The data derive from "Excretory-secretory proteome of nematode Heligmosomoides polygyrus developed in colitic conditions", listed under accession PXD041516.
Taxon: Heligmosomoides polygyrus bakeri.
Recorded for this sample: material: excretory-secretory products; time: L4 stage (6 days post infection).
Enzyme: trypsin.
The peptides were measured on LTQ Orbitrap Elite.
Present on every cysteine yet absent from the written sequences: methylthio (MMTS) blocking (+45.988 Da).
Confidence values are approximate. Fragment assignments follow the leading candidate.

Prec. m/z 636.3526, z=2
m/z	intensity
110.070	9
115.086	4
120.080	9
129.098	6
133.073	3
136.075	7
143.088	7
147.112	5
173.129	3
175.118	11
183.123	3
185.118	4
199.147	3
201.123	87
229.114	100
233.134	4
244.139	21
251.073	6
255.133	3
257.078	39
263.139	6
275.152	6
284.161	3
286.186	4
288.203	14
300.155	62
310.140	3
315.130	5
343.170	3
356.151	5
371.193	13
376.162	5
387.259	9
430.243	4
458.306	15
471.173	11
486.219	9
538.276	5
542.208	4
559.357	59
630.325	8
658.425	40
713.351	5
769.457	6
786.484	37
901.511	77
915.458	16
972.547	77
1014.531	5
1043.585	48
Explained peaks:
a2+	201.123
y9+	972.547
y8+	901.511
b3+	300.155
y5+	559.357
y10+	1043.585
y6+	658.425
y7+	786.484
y4+	458.306
y2+	288.203
b4+	371.193
y1+	175.118
b5+	486.219
y7-NH3+	769.457
internal AN[Deamidated]Q	315.130
b7+	713.351
Call: DLAAN[Deamidated]QVTAVLR
Confidence: secure, 99%
Competing matches: n/a
Elemental formula: C54H94N16O19 | Matched intensity: 63% | Taxon: Heligmosomoides polygyrus | Neutral mass: 1270.691 Da | Stretches of unproven order: D1-L2, A9-V10